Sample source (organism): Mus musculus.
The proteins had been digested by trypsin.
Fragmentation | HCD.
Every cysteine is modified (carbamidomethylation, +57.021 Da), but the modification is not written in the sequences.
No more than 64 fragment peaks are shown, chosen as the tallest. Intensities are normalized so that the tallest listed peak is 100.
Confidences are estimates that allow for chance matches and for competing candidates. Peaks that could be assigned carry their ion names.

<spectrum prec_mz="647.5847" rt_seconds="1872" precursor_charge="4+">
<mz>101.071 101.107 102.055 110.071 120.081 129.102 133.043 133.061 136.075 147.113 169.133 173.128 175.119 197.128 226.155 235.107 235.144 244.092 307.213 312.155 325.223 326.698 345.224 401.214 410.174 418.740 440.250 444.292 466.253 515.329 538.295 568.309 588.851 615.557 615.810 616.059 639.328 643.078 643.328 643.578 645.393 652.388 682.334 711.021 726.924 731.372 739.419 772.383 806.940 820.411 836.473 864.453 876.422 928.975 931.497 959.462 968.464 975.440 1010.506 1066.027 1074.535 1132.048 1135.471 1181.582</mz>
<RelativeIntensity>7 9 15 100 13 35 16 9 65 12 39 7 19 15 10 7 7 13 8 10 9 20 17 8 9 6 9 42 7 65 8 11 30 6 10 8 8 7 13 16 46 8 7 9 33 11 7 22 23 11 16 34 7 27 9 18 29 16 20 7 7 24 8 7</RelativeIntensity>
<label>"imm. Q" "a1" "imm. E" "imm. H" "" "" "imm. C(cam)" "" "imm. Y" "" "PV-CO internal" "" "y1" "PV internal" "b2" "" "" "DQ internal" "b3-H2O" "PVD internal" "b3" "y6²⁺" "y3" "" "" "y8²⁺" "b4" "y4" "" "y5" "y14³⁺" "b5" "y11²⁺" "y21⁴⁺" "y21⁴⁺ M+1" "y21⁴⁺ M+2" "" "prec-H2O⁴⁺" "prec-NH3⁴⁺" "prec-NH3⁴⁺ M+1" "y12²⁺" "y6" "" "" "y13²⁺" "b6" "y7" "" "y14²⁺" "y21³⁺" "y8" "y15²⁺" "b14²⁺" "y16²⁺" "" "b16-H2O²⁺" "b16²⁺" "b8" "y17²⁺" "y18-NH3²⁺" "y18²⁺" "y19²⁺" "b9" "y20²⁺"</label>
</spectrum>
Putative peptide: KPVDQYEDCYLARIPSHAVVAR (0.99)
Monoisotopic mass: 2586.3013 Da
Precursor error: +3.2 ppm
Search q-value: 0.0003
From protein: Serotransferrin (Tf, Q921I1)
Protein positions: 252-273
Protein's organism: Mus musculus
Precursor neutral mass: 2586.310 Da